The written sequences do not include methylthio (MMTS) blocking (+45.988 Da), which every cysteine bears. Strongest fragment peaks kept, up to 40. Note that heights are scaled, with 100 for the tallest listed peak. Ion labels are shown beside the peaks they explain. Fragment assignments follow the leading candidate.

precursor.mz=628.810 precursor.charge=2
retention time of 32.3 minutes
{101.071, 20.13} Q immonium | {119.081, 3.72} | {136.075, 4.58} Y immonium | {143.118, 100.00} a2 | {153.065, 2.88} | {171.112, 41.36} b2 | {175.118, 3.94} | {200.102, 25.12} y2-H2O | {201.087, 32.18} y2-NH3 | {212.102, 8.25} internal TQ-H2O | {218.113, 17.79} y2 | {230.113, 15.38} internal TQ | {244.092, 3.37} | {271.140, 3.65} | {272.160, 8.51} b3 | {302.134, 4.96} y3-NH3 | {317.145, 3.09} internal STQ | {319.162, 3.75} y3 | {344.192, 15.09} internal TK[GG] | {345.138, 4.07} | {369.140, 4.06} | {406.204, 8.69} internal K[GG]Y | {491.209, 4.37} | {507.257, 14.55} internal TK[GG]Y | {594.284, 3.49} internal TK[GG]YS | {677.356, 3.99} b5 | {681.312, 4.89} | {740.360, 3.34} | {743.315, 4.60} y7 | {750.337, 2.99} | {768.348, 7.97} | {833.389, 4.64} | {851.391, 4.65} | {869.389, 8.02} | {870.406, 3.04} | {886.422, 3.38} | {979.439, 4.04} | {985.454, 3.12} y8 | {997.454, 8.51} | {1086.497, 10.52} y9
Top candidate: AVTK[GG]YSSSTQA 0.90
Share of listed intensity explained: 80%
Cleavages seen: 6 of 10
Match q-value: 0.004
Precursor neutral mass: 1255.605 Da

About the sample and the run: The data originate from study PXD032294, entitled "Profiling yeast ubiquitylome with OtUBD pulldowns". The sample is from Saccharomyces cerevisiae. Sample conditions: material: whole cell lysate, affinity pulldown eluate; medium: YPD; time: mid-exponential phase. The proteins underwent trypsin digestion. The peptides were measured on Q Exactive.